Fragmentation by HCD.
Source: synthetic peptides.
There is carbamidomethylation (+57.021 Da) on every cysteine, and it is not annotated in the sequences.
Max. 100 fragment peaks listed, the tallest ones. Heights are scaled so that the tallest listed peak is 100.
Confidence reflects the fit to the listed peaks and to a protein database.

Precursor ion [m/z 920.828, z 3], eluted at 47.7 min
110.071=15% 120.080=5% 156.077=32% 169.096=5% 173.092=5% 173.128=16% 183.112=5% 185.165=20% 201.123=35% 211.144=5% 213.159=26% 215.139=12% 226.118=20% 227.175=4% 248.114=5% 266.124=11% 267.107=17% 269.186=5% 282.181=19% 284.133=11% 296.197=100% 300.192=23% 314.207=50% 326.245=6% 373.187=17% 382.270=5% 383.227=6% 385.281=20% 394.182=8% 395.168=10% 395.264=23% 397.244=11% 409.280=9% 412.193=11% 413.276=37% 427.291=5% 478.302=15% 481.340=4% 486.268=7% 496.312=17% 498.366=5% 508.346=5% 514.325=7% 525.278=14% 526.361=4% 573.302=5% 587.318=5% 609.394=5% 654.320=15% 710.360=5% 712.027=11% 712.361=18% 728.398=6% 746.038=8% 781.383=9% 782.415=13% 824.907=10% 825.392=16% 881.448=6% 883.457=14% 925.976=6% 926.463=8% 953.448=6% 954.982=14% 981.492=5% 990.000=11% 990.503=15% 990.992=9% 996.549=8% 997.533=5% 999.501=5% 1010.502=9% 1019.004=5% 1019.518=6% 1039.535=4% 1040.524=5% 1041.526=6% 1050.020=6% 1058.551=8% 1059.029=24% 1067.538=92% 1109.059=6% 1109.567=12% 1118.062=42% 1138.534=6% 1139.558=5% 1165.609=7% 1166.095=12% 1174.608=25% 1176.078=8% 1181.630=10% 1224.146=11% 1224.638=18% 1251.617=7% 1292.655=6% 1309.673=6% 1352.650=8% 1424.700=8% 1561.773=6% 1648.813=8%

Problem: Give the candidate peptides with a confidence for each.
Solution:
#1 LSIVLTPQFLSHDQGQLTKELQQH [99%]

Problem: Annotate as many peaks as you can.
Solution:
110.071  immonium H
120.080  immonium F
156.077  y1
173.128  a2
183.112  b2-H2O
185.165  internal IV-CO
201.123  b2
213.159  internal IV
215.139  internal LT
226.118  internal PQ
266.124  y2-H2O
267.107  y2-NH3
282.181  internal SIV-H2O
284.133  y2
296.197  b3-H2O
300.192  internal SIV
314.207  b3
326.245  internal IVL
373.187  internal PQF
385.281  a4
394.182  y3-H2O
395.168  y3-NH3
395.264  b4-H2O
412.193  y3
413.276  b4
427.291  internal IVLT
486.268  internal PQFL
498.366  a5
508.346  b5-H2O
525.278  y4
526.361  b5
573.302  internal PQFLS
609.394  b6-H2O
654.320  y5
710.360  internal PQFLSH
781.383  y13^2+
782.415  y6
824.907  y14^2+
881.448  y15^2+
883.457  y7
954.982  y16^2+
996.549  y8
1010.502  y17-NH3^2+
1019.004  y17^2+
1059.029  y18-NH3^2+
1067.538  y18^2+
1109.059  y19-H2O^2+
1109.567  y19-H2O^2+ isotope
1118.062  y19^2+
1165.609  y20-H2O^2+
1166.095  y20-NH3^2+
1174.608  y20^2+
1181.630  y10
1224.146  y21^2+
1224.638  y21^2+ isotope
1292.655  y11-NH3
1309.673  y11
1424.700  y12
1561.773  y13
1648.813  y14